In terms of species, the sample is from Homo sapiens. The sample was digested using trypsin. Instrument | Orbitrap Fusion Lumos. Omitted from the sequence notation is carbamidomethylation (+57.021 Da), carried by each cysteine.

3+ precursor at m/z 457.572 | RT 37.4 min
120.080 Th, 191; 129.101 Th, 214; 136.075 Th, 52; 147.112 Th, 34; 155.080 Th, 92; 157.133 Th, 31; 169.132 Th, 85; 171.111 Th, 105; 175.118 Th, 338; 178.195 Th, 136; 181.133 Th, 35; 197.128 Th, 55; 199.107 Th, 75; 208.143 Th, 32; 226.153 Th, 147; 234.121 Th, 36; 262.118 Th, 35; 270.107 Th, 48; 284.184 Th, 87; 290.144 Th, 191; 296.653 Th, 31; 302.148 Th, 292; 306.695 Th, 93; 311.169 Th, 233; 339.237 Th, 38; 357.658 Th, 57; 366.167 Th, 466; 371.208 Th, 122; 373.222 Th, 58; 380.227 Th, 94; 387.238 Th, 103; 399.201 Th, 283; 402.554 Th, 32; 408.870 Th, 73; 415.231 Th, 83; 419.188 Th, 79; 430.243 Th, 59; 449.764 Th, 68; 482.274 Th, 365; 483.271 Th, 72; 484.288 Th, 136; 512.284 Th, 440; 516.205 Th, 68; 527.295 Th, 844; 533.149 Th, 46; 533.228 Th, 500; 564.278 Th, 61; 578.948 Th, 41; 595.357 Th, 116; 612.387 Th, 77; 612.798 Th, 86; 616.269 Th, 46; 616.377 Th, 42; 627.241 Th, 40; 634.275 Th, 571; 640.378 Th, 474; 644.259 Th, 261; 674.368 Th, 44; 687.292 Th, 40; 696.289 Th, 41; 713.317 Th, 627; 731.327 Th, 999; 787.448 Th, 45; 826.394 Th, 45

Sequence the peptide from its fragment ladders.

The precursor is at m/z 457.572, its charge is 3+, and its neutral mass is 1369.694 Da.

y ladder, starting at 19.018 for water plus a proton, read from the C-terminus:
y1 175.118: +156.100 = R
y2 290.144: +115.026 = D
y3 419.188: +129.044 = E
y4 533.228: +114.040 = N
y5 634.275: +101.047 = T
y6 731.327: +97.052 = P
Subtract the last y ion from the whole peptide (MH+): 639.37 = residues not identified by this step

Beginning at a proton (1.007), read the b ions from the N-terminus:
b2 226.153: +225.146 = perhaps K + P (order unknown)
b4 380.227: +154.074 = perhaps G + P (order unknown)
b5 527.295: +147.068 = F
b6 640.378: +113.083 = L/I

Reading, N- to C-terminus: [225.146 Da][154.074 Da]FLPTNEDR (unresolved stretches are given as masses). L stands for leucine or isoleucine, which have the same mass.

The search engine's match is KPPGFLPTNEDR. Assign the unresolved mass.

225.146 Da is KP, whose residues add up to 225.148.
154.074 Da is PG, whose residues add up to 154.074.
Calculated mass 1369.699 Da; observed 1369.694 Da.

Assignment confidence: 99%
Matched peaks: 731.33 = y6; 527.30 = b5; 713.32 = y6-H2O; 634.28 = y5; 533.23 = y4; 640.38 = b6; 366.17 = y6^2; 512.28 = int. PPGFL; 175.12 = y1; 302.15 = int. PGF; 399.20 = int. PPGF; 120.08 = F immonium; 290.14 = y2; 226.15 = b2; 171.11 = int. PT-CO; 380.23 = b4; 155.08 = int. PG; 612.80 = y11-H2O^2; 415.23 = int. PGFL; 419.19 = y3; 612.39 = a6; 199.11 = int. PT; 516.21 = y4-NH3; 564.28 = y10-H2O^2; 357.66 = y6-NH3^2; 616.27 = y5-H2O; 826.39 = y7-H2O; 208.14 = b2-H2O